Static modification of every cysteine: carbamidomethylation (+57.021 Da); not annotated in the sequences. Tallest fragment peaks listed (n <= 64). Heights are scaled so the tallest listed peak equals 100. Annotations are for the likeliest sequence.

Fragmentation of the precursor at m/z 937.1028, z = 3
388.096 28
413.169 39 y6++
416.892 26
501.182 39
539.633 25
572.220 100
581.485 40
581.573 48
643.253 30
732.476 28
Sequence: VVTENCNLLEEFRRHSCMQCVK
Reliability: 60%
Not ruled out: none found
Precursor neutral mass: 2808.287 Da

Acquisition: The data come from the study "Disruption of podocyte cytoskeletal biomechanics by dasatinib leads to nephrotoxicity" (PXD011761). This one is from Mus musculus. Conditions of this sample: strain: conditionally immortalized mouse podocyte line; material: differentiated podocytes (cultured cells); treatment: dasatinib; dose: 2 µM; time: 1 h treatment; extract: phosphotyrosine immunoprecipitation, in-gel trypsin digest. Proteins were subjected to digestion with trypsin. The mass spectrometer was Q Exactive.